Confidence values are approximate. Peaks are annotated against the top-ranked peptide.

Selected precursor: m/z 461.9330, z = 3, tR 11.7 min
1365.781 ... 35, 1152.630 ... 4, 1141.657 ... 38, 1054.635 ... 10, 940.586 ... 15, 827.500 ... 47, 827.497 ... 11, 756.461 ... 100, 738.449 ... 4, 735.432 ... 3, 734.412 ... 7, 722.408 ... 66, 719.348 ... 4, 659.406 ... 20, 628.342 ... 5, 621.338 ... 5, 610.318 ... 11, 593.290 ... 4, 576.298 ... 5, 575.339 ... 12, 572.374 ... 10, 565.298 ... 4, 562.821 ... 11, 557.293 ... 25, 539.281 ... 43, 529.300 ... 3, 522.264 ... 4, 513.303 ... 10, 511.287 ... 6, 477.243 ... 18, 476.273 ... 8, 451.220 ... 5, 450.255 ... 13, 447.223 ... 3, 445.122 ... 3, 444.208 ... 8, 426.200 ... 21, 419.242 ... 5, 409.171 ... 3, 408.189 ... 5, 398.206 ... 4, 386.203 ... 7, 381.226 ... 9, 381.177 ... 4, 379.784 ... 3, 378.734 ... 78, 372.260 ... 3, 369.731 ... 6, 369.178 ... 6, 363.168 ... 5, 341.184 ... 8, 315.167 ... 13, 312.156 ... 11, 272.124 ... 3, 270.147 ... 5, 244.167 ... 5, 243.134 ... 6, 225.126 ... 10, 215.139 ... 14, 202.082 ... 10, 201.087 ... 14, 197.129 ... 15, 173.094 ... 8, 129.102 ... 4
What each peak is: y7 (756.46) | y7++ (378.73) | y8 (827.50) | b5-H2O (539.28) | y11 (1141.66) | b5 (557.29) | b4-H2O (426.20) | y6 (659.41) | y9 (940.59) | a2 (215.14) | int(ISN) (315.17) | b3-H2O (312.16) | b6-H2O (610.32) | y11-NH3++ (562.82) | int(PSSIK) (513.30) | y5 (572.37) | int(SN) (202.08) | y10 (1054.64) | b2-H2O (225.13) | y11+++ (381.23) | b4 (444.21) | int(SNLA) (386.20) | b2 (243.13) | y7-H2O++ (369.73) | y2 (244.17) | y1-H2O (129.10) | y7-H2O (738.45) | a5 (529.30) | int(PSS) (272.12) | y3 (372.26)
What it could be: {"EISNLAPSSIKPK": "99%"}
Mods: none | Formula: C61H106N16O20 | Precursor error: +0.2 ppm | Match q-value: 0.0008 | Residues whose order the peaks leave open: E1-I2, S9-I10, P12-K13

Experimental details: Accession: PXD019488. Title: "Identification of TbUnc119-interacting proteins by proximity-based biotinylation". Sample origin: Trypanosoma brucei. Recorded for this sample: strain: procyclic form; material: cells; genotype: N-terminal BioID2 fusion of TbUnc119 (3HA-BioID2-TbUnc119), cumate-inducible; treatment: proximity biotinylation bait: TbUnc119; extract: streptavidin affinity-purified biotinylated proteins, on-bead trypsin digest. Digest: trypsin. Measurements were performed with TripleTOF 5600 as the instrument.